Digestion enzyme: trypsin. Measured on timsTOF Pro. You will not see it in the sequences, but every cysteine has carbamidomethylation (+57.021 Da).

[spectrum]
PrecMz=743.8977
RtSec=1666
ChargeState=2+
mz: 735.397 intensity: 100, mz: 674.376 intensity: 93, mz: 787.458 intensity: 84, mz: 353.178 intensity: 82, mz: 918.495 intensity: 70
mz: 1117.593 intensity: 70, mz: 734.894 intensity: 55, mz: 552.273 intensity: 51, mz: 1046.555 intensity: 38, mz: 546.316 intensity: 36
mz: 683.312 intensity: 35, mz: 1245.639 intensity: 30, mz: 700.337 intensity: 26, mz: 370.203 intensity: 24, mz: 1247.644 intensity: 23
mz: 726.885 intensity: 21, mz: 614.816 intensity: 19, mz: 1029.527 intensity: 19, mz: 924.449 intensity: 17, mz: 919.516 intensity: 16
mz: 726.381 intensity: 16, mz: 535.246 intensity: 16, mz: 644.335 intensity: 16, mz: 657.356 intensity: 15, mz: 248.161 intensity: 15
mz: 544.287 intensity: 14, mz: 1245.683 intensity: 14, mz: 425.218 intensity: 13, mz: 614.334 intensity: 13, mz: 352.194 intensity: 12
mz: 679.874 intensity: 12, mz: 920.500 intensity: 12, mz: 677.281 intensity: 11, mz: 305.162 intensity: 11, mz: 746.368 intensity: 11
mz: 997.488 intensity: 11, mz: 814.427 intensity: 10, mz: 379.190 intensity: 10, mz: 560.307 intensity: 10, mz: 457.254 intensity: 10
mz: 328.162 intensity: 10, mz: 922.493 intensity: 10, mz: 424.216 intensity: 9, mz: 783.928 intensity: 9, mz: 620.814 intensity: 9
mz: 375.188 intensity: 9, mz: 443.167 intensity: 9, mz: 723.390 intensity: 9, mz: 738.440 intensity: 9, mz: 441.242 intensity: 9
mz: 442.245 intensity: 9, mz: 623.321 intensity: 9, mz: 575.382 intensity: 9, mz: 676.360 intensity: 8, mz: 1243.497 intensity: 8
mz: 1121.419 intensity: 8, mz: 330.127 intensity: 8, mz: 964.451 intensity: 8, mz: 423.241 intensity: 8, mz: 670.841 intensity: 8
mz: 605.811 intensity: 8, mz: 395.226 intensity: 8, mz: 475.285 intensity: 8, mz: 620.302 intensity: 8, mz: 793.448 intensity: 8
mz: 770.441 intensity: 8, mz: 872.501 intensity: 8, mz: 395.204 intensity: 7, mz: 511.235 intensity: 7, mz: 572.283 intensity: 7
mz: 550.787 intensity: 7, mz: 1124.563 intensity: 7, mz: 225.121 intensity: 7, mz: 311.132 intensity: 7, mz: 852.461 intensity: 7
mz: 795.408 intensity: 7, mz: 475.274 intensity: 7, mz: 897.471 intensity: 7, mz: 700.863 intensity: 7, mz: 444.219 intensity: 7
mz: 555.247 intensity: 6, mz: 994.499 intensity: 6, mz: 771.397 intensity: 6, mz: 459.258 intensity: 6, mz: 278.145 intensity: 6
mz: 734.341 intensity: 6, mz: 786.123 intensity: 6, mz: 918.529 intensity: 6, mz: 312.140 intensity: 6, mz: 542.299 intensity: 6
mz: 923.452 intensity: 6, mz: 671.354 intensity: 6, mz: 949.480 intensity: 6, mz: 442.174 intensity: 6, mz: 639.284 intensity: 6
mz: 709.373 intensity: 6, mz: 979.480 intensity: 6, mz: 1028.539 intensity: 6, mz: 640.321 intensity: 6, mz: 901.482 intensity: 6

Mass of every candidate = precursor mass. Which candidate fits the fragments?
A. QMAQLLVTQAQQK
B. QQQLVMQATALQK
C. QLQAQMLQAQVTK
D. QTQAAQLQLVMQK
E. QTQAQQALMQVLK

C
Matched b and y ions per candidate: 3 for A, 2 for B, 12 for C, 1 for D and 1 for E.

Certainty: near certain, 99%
Peak annotations:
ion	m/z
y2+	248.16
y4+	475.29
y5+	546.32
y6+	674.38
y7+	787.46
y8+	918.50
y9+	1046.56
y10+	1117.59
y11+	1245.64
y11++	623.32
y12++	679.87
b3+	370.20
b4+	441.24
b6+	700.34
y6-NH3+	657.36
y7-NH3+	770.44
y8-NH3+	901.48
y9-H2O+	1028.54
y9-NH3+	1029.53
y10-NH3++	550.79
y11-H2O++	614.33
y11-NH3++	614.82
y12-NH3++	671.35
b2-NH3+	225.12
b3-H2O+	352.19
b3-NH3+	353.18
b4-NH3+	424.22
b5-NH3+	552.27
b6-NH3+	683.31
b7-H2O+	795.41
b8-H2O+	923.45
b8-NH3+	924.45
b9-H2O+	994.50
parent-H2O++	734.89
parent-NH3++	735.40